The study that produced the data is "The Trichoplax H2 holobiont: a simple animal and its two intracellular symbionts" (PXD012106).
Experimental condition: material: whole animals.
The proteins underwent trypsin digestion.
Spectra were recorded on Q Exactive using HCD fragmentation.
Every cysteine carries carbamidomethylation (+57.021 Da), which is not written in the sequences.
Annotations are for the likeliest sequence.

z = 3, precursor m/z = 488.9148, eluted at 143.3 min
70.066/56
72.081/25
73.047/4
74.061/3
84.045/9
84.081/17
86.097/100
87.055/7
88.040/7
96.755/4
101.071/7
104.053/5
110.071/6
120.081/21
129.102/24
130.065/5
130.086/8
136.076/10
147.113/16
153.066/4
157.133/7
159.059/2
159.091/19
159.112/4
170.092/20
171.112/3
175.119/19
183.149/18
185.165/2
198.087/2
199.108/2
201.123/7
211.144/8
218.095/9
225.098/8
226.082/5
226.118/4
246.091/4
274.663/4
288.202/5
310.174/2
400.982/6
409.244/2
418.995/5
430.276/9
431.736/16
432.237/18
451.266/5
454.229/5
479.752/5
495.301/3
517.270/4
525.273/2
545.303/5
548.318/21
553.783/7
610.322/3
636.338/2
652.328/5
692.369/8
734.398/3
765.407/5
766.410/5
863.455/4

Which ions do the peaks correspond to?
175.119 = y1 +R, 288.202 = y2 +I, 430.276 = y4 +AA, 545.303 = y5 +D, 692.369 = y6 +F, 525.273 = y9++ +NDK, 553.783 = y10++ +G, 610.322 = y11++ +L, 246.091 = b2 +NM, 87.055 = a1, 218.095 = a2, 84.081 = immonium K-NH3, 86.097 = immonium L/I, 88.040 = immonium D, 104.053 = immonium M, 120.081 = immonium F

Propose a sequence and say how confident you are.
1. NMLGNDKFDAAIR (prob. 0.99)

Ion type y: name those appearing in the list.
y1, y2, y4, y5, y6, y9, y10 and y11.